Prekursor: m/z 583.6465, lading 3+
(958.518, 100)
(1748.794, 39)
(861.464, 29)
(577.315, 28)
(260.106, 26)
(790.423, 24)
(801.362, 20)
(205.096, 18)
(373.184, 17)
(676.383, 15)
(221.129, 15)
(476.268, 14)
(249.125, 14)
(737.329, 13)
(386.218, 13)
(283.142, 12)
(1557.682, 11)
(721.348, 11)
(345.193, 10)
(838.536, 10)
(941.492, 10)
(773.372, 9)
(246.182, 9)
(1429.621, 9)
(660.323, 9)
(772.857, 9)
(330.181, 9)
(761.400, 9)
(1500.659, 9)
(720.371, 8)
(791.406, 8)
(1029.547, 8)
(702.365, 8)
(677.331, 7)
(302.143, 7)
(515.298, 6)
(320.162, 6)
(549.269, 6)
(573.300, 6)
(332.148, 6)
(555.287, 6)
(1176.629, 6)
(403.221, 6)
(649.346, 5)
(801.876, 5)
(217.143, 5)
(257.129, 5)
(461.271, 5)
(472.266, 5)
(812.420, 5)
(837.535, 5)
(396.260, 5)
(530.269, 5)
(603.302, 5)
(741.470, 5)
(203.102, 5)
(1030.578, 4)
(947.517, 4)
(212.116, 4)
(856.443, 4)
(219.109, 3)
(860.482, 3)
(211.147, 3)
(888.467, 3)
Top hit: AGMIVTFAPANVTTEVK 99%
Modifications: none
Molecular formula: C78H129N19O24S
Monoisotopic mass: 1747.9179 Da
Precursor mass error: -0.1 ppm
Intensity explained: 51%
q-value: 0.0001
Measured neutral mass: 1747.918 Da
Residues whose order the peaks leave open: A1-M3, T14-E15, V16-K17
Peak assignments: y2 +VK at 246.182 | y4 +TE at 476.268 | y5 +T at 577.315 | y6 +V at 676.383 | y7 +N at 790.423 | y8 +A at 861.464 | y9 +P at 958.518 | y10 +A at 1029.547 | y11 +F at 1176.629 | b3 +AGM at 260.106 | b4 +I at 373.184 | b5 +V at 472.266 | b6 +T at 573.300 | b7 +F at 720.371 | b8 +A at 791.406 | b9 +P at 888.467 | y6-NH3(2+) at 330.181 | b6-H2O at 555.287 | b7-H2O at 702.365 | b10-H2O at 941.492 | a4 at 345.193 | TT internal at 203.102 | FA internal at 219.109 | IVTF internal at 461.271

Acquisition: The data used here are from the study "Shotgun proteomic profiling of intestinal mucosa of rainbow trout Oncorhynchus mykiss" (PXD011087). The sample is from Oncorhynchus mykiss. Experimental condition: material: posterior intestinal mucosa; treatment: mock exposure (sterile tryptic soya broth); time: 3 days post exposure; extract: FASP tryptic digest. Digestion protease: trypsin. Which instrument? TripleTOF 5600.